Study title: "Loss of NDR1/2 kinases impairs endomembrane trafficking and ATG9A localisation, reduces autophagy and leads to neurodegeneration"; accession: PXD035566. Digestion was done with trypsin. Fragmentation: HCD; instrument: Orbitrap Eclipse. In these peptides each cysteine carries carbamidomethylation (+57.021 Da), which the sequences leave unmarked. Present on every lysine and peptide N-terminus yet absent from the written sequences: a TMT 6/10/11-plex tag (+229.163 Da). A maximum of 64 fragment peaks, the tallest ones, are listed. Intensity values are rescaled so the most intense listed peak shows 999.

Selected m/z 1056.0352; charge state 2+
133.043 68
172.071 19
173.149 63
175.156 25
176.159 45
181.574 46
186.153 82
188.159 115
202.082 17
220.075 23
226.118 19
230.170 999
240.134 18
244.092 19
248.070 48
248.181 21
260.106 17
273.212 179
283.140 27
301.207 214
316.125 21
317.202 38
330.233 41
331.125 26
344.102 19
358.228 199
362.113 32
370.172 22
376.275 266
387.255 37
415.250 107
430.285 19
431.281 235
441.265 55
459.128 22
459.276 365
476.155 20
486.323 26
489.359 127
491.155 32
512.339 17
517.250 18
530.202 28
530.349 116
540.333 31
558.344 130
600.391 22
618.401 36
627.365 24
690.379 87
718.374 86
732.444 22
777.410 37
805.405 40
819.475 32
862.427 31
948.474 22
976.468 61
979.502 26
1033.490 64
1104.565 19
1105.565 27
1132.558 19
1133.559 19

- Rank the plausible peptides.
  1. AGTVCSGNGVCSNELK, 99%

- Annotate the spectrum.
  133.043 imm(C(cam)), 172.071 internal GN, 202.082 internal SN, 220.075 internal CS-CO, 230.170 tag ion, 244.092 internal NE, 248.070 internal CS, 260.106 internal VC, 273.212 a1, 301.207 b1, 316.125 internal SGNG, 330.233 a2, 331.125 internal SNE, 344.102 internal CSN-H2O, 358.228 b2, 362.113 internal CSN, 376.275 y1, 431.281 a3, 441.265 b3-H2O, 459.276 b3, 489.359 y2, 491.155 internal CSNE, 530.349 a4, 540.333 b4-H2O, 558.344 b4, 600.391 y3-H2O, 618.401 y3, 690.379 a5, 718.374 b5, 732.444 y4, 777.410 a6, 805.405 b6, 819.475 y5, 862.427 b7, 948.474 a8, 976.468 b8, 979.502 y6, 1033.490 b9, 1104.565 a10, 1132.558 b10, 1133.559 b10 13C

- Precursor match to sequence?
  The error is +0.3 ppm, given a calculated m/z of 1056.0349.

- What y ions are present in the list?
  y1, y2, y3, y4, y5 and y6.